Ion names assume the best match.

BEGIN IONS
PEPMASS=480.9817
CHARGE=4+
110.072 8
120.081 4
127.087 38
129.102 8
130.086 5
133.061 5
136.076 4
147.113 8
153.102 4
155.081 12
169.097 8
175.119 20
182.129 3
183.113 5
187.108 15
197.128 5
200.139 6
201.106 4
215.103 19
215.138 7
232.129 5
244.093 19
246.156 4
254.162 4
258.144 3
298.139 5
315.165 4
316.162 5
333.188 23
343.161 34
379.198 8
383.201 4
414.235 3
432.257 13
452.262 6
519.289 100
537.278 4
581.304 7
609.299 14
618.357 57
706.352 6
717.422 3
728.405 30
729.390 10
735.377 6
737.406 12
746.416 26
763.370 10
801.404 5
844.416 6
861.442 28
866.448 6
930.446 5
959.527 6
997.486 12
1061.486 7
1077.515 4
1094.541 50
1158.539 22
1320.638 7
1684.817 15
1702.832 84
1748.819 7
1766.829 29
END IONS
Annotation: 175.119 = y1 +R | 801.404 = y6 | 930.446 = y7 +E | 1061.486 = y8 +M | 1158.539 = y9 +P | 1766.829 = y14 | 155.081 = b2 +GP | 537.278 = b5 +PRE | 763.370 = b7 +PE | 452.262 = y4-CH4SO | 737.406 = y6-CH4SO | 866.448 = y7-CH4SO | 997.486 = y8-CH4SO | 1094.541 = y9-CH4SO | 1320.638 = y11-CH4SO | 1702.832 = y14-CH4SO | 1748.819 = y14-H2O | 127.087 = a2 | 735.377 = a7
Plausible peptides: {"GPPREPEPMEERPPM(+15.99)R": "high, 90%"}
Explained intensity: 38%; Cleavages seen: 7 of 15; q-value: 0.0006; Species: Spodoptera frugiperda

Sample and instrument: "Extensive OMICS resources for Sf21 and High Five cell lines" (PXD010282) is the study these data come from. Organisms in this study: Spodoptera frugiperda and Trichoplusia ni. The sample: strain: Sf21; material: cells; extract: tryptic peptides, high pH reversed-phase prefractionated; method: MaxQuant Andromeda peak list, HCD FTMS. Proteolytic enzyme: trypsin. Where isotope peaks gave a fragment's charge, it was converted to its singly charged m/z.